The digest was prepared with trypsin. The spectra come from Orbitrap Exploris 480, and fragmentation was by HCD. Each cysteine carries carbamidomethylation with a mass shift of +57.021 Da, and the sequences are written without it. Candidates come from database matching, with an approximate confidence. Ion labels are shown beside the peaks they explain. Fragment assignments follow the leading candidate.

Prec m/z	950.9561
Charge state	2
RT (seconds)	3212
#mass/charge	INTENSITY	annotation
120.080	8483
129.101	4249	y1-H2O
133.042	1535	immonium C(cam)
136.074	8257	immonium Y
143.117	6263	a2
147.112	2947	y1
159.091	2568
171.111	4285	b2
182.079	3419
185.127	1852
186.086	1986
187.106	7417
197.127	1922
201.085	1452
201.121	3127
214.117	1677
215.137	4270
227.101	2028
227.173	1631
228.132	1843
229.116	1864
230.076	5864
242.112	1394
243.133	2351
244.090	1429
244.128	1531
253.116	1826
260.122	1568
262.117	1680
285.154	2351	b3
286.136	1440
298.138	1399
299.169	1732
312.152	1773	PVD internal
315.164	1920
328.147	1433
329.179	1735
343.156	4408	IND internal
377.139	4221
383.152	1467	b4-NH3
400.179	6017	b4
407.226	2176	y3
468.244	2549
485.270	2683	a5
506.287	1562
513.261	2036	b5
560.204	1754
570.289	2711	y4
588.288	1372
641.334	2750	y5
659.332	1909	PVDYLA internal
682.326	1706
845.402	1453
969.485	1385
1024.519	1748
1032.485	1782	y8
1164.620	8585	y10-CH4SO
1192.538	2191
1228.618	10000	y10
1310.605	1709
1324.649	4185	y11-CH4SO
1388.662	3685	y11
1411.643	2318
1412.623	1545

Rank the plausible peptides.
GINDLCPVDYLAYM(ox)LK, probability 90%

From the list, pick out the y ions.
y1, y3, y4, y5, y8, y10 and y11.

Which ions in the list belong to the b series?
b2, b3, b4 and b5.

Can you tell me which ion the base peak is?
m/z: 1228.618 | Ion: y10 | Description: the last 10 residues (PVDYLAYMLK), charge 1+

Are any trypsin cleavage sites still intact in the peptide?
There are none.